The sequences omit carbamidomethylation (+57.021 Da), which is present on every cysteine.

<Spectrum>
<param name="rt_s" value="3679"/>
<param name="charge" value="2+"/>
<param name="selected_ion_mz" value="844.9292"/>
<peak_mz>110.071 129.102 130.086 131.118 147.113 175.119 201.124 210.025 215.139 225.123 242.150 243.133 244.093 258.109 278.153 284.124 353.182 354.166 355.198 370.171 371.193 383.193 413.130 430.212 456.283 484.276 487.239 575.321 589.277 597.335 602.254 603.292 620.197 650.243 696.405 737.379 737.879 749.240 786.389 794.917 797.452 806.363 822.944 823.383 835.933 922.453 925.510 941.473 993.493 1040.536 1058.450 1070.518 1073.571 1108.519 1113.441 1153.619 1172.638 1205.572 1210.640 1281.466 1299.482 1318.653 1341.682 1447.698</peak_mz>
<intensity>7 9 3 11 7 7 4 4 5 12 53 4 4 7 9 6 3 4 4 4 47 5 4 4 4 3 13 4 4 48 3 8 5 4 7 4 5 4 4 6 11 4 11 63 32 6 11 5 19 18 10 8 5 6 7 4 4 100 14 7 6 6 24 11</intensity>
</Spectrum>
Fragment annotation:
m/z 110.071: H immonium
m/z 175.119: y(1)
m/z 215.139: internal EL-CO
m/z 225.123: b(2)-NH3
m/z 242.150: b(2)
m/z 243.133: internal EL
m/z 258.109: internal QE
m/z 284.124: internal PDA
m/z 353.182: b(3)-H2O
m/z 354.166: b(3)-NH3
m/z 371.193: b(3)
m/z 383.193: internal PDAV
m/z 456.283: a(4)
m/z 484.276: b(4)
m/z 589.277: y(5)
m/z 603.292: y(11)++
m/z 806.363: y(7)-NH3
m/z 823.383: y(7)
m/z 922.453: y(8)
m/z 993.493: y(9)
m/z 1108.519: y(10)
m/z 1205.572: y(11)
m/z 1318.653: y(12)
m/z 1447.698: y(13)
Proposed peptide: LQELPDAVPHGEMPR, probability 99%
PTMs: none; Molecular formula: C73H117N21O23S; Calculated monoisotopic mass: 1687.8352 Da; Intensity explained: 53%; Bonds covered: 9 of 14; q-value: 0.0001; Protein match: DNA replication licensing factor MCM5 (Mcm5, P49718); Protein positions: 229-243; Organism: Mus musculus

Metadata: Sample organism: Mus musculus. Sample conditions: strain: Min6; material: pancreatic beta cell line cells; treatment: anti-Flag pull-down; extract: Flag immunoprecipitation eluate. The sample was digested using trypsin. Instrument: Orbitrap Fusion Lumos, HCD.